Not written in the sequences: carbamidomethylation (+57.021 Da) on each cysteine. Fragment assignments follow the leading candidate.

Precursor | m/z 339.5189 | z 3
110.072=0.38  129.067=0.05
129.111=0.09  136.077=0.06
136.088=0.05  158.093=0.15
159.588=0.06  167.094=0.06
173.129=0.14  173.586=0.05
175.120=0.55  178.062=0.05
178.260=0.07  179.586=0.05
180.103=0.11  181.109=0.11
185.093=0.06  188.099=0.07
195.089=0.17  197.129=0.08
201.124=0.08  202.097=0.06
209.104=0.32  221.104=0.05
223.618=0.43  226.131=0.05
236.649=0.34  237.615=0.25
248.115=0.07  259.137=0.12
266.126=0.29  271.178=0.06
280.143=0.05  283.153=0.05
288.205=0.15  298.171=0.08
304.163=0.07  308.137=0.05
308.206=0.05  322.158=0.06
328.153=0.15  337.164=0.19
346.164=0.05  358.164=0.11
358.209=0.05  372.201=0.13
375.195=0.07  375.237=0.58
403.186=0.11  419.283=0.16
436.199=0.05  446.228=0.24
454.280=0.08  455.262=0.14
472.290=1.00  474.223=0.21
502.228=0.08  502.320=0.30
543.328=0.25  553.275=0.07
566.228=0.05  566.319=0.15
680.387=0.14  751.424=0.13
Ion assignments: {"y4+": 472.290, "y3+": 375.237, "y1+": 175.120, "immonium H": 110.072, "y4++": 236.649, "internal HA": 209.104, "b3+": 266.126, "b5++": 237.615, "y5+": 543.328, "a5+": 446.228, "b5+": 474.223, "b4+": 337.164, "internal GH": 195.089, "y2+": 288.205, "y1-NH3+": 158.093, "y6+": 680.387, "y4-NH3+": 455.262, "internal SL-CO": 173.129, "y7+": 751.424, "internal HA-CO": 181.109, "internal GHAH": 403.186, "internal SL": 201.124, "y4-H2O+": 454.280, "b3-H2O+": 248.115, "internal PS": 185.093, "internal GH-CO": 167.094, "y2-NH3+": 271.178, "internal HAH": 346.164, "y3-NH3+": 358.209, "b2+": 129.067, "internal AHA": 280.143}
What it could be: {"AGHAHAPSLR": "firm"}
Elemental formula: C43H69N17O12; Intensity explained: 67%; Backbone bonds with an ion: 8 of 9; Observed mass: 1015.535 Da; Residues the ladder does not order: A1-G2

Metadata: The sample comes from Rhizobium etli CFN 42. The sample: strain: CFN42; material: bacteroids from root nodules; setting: symbiosis with Phaseolus vulgaris; time: 18 days post-inoculation. Protease used: trypsin. The instrument was LTQ, and the fragmentation method was HCD.